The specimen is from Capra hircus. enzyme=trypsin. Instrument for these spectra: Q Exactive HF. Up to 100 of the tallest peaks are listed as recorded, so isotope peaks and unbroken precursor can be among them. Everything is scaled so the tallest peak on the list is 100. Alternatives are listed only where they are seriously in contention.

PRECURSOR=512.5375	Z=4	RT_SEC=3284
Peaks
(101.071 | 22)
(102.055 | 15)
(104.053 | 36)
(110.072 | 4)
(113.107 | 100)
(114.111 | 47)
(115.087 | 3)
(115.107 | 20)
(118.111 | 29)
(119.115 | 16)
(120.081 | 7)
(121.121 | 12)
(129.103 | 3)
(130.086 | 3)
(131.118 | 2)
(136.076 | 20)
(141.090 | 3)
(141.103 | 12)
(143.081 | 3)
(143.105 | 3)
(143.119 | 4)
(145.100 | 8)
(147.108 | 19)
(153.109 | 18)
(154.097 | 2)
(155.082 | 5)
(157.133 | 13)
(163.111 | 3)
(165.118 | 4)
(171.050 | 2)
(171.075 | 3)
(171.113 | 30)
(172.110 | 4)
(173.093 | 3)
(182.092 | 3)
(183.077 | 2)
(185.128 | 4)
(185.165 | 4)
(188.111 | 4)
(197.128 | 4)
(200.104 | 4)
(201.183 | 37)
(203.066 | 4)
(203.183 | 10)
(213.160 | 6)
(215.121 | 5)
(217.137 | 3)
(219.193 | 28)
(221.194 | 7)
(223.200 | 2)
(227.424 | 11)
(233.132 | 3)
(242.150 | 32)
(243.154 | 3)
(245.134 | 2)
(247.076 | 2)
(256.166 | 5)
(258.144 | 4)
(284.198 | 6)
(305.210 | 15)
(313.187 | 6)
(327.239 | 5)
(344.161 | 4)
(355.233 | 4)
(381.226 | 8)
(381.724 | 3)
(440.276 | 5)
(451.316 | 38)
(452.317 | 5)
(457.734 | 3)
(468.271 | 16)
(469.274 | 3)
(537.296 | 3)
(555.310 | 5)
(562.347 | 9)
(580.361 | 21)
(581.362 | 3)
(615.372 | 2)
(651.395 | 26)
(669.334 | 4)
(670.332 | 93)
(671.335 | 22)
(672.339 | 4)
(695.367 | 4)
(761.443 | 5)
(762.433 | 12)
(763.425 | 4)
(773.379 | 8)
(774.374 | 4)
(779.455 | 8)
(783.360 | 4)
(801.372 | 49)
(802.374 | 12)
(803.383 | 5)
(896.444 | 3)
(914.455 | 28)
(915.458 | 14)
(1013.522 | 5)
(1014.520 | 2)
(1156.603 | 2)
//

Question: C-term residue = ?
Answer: K = lysine.

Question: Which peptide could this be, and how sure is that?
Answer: [+304.2054]-YSDMIVAAIQAEK[+304.2054]
Estimated probability: 99%
Not ruled out: nothing close

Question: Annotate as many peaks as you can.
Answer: reporter ion = 113.11 | b(3) = 670.33 | b(4) = 801.37 | reporter ion = 114.11 | y(1) = 451.32 | immonium M = 104.05 | int IQ = 242.15 | int VA = 171.11 | reporter ion = 118.11 | b(5) = 914.46 | y(3) = 651.40 | b(3) 13C = 671.34 | immonium Q = 101.07 | y(2) = 580.36 | reporter ion = 115.11 | immonium Y = 136.08 | b(1) = 468.27 | reporter ion = 119.12 | immonium E = 102.06 | whole tag = 305.21 | b(5) 13C = 915.46 | int AI-CO = 157.13 | y(4)-NH3 = 762.43 | reporter ion = 121.12 | b(4) 13C = 802.37 | y(2)-H2O = 562.35 | y(4)-H2O++ = 381.23 | a(4) = 773.38 | y(4) = 779.46 | int AIQ = 313.19 | int IV = 213.16 | int IVA = 284.20 | b(4) 13C2 = 803.38 | b(6) = 1013.52 | b(2) = 555.31 | y(1) 13C = 452.32 | int AAI = 256.17 | a(1) = 440.28 | y(4)-H2O = 761.44 | int AI = 185.13 | int SD = 203.07 | int IV-CO = 185.17 | int IVAA = 355.23 | b(4)-H2O = 783.36 | b(3) 13C2 = 672.34 | int QA = 200.10 | b(1) 13C = 469.27 | int AA-CO = 115.09 | b(2)-H2O = 537.30 | b(5)-H2O = 896.44 | y(2) 13C = 581.36 | int IQ 13C = 243.15 | int AA = 143.08 | y(4)-H2O++ 13C = 381.72 | int DM = 247.08 | b(6) 13C = 1014.52 | y(9)-NH3++ = 615.37

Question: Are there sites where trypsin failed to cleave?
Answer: No missed cleavages.

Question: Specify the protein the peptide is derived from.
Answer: Histone H1.0 (H1-0, A0A452DNW2), residues 28 to 40.

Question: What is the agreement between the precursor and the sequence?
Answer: Theory gives m/z 512.5393; the error is then -3.5 ppm.